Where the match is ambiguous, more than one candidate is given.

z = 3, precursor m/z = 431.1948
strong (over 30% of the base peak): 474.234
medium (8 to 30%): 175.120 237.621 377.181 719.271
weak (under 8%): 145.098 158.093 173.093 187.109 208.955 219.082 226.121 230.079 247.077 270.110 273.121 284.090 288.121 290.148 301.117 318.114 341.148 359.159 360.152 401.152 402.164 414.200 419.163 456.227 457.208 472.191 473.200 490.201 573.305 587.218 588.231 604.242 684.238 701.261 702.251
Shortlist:
#1 MDATANDVPSDR [very strong]
Chemical formula: C50H82N16O22S
Calculated monoisotopic mass: 1290.5510 Da
Explained intensity: 92%
Bond coverage: 10 of 11
Taxon: Homo sapiens
Stretches of unproven order: M1-D2
Interpreted peaks:
175.120  y1
290.148  y2
377.181  y3
474.234  y4
237.621  y4++
573.305  y5
247.077  b2
318.114  b3
419.163  b4
490.201  b5
604.242  b6
719.271  b7
158.093  y1-NH3
273.121  y2-NH3
360.152  y3-NH3
456.227  y4-H2O
457.208  y4-NH3
401.152  b4-H2O
472.191  b5-H2O
587.218  b6-NH3
701.261  b7-H2O
702.251  b7-NH3
219.082  a2
145.098  int AT-CO
173.093  int AT
230.079  int ND
270.110  int DAT-H2O
288.121  int DAT
301.117  int AND
359.159  int DATA
402.164  int TAND

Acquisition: The sample material stems from Homo sapiens. The protease here was trypsin. Tandem mass spectra were obtained by HCD.